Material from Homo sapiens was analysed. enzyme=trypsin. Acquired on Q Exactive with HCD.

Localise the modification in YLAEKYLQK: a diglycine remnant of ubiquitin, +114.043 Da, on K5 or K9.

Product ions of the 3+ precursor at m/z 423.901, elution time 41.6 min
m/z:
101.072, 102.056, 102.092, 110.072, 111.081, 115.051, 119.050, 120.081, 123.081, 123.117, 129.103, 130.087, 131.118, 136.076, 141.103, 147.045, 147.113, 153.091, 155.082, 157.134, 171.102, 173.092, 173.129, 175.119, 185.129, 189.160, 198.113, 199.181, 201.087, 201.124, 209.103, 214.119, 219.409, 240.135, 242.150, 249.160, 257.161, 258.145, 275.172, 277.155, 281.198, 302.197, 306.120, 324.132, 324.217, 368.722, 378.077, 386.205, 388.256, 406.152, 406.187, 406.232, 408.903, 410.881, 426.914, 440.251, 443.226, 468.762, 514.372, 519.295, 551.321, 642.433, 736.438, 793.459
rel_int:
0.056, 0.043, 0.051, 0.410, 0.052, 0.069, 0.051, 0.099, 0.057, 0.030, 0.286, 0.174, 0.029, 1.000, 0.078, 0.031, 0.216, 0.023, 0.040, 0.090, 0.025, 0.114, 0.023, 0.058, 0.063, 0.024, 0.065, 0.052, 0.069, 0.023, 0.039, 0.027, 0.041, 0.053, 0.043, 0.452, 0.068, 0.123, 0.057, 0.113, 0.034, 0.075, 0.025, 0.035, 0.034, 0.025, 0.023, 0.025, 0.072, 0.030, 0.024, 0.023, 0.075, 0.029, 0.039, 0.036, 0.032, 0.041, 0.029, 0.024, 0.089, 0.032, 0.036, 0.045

On the basis of y1 at 147.113, y3 at 388.256 and y4 at 551.321, the site that fits is K5, not K9. The site is K5: YLAEK[GG]YLQK.

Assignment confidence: 0.99
Fragment annotation: immonium Q 101.072, immonium E 102.056, y1-18 129.103, y1-17 130.087, immonium Y 136.076, y1 147.113, int LA-28 157.134, int AE-28 173.092, int LA 185.129, int AE 201.087, int LQ 242.150, a2 249.160, y2-18 257.161, y2-17 258.145, y2 275.172, b2 277.155, y3 388.256, int AEK[GG] 443.226, int K[GG]YL 519.295, y4 551.321, y5 793.459